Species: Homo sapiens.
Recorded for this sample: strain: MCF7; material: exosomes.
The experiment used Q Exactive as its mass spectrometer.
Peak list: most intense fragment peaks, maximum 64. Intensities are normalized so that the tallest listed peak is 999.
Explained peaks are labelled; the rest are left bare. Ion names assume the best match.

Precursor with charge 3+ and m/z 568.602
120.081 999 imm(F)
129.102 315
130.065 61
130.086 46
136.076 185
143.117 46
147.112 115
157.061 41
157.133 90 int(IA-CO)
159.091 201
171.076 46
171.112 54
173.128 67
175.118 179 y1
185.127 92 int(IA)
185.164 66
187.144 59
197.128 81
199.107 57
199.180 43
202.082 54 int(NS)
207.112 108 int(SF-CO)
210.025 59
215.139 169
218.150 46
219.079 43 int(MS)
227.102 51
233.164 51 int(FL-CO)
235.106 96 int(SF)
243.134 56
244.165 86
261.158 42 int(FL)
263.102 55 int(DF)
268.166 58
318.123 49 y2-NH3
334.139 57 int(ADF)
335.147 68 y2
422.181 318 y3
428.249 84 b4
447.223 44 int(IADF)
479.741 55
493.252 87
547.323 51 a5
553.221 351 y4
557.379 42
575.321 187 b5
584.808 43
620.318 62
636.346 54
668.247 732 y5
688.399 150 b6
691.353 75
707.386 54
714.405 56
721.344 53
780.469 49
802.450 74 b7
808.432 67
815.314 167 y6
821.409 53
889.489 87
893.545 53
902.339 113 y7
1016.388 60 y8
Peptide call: KIADFLNSFDMSC[+57.0215]R (0.99)
Mods: carbamidomethylation on C13 | Calculated mass: 1702.7807 Da | From protein: Protein BRICK1 (BRK1, Q8WUW1) | Position in protein: 31-44 | Protein's organism: Homo sapiens | Order not shown by the fragments: K1-D4